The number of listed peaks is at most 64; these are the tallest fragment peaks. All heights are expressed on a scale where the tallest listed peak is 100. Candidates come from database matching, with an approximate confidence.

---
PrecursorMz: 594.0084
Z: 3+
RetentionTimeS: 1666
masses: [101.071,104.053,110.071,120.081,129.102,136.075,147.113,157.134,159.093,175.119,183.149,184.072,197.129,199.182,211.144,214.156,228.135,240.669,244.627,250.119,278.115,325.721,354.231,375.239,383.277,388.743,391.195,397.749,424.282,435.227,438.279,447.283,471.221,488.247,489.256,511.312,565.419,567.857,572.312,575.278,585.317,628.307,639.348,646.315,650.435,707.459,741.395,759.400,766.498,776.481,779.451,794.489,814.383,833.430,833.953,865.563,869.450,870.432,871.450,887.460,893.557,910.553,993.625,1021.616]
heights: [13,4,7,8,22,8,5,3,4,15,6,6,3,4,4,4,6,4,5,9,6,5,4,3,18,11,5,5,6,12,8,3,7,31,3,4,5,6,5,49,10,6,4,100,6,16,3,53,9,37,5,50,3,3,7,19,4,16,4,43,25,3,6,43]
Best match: RLLPIGGSVQIASPSER
Confidence in the match: near certain, 99%
Close rivals: none in contention
Modified residues: none | Elemental formula: C77H134N24O24 | Precursor error: +1.7 ppm | Matched intensity: 81% | Bond coverage: 12 of 16 | Protein match: Sulfate transporter/antisigma-factor antagonist STAS (Amuc_1122, B2UR63) | Protein positions: 71-87 | Measured neutral mass: 1779.003 Da | Residues the ladder does not order: R1-L3, I5-G6, S15-E16
Fragment annotation:
* 101.071 = imm. Q
* 175.119 = y1
* 183.149 = int LP-CO
* 211.144 = int LP
* 228.135 = int VQ
* 240.669 = b4 2+
* 244.627 = y4 2+
* 325.721 = b6 2+
* 354.231 = b7 2+
* 383.277 = b3
* 388.743 = b8-H2O 2+
* 391.195 = y3
* 397.749 = b8 2+
* 435.227 = y8-H2O 2+
* 438.279 = b9-H2O 2+
* 447.283 = b9 2+
* 471.221 = y4-NH3
* 488.247 = y4
* 511.312 = b10 2+
* 567.857 = b11 2+
* 575.278 = y5
* 628.307 = y6-H2O
* 646.315 = y6
* 650.435 = b6
* 707.459 = b7
* 741.395 = y7-H2O
* 759.400 = y7
* 766.498 = a8
* 776.481 = b8-H2O
* 794.489 = b8
* 865.563 = a9
* 869.450 = y8-H2O
* 870.432 = y8-NH3
* 887.460 = y8
* 893.557 = b9
* 993.625 = a10
* 1021.616 = b10

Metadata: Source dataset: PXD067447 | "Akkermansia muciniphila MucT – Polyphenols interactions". Organism: Akkermansia muciniphila ATCC BAA-835. Experimental condition: strain: MucT (ATCC BAA-835); material: cells; medium: basal medium; treatment: vehicle control; time: 12 h. Protein digestion was performed with trypsin. For these measurements the instrument was Orbitrap Exploris 480 and fragmentation was done by HCD.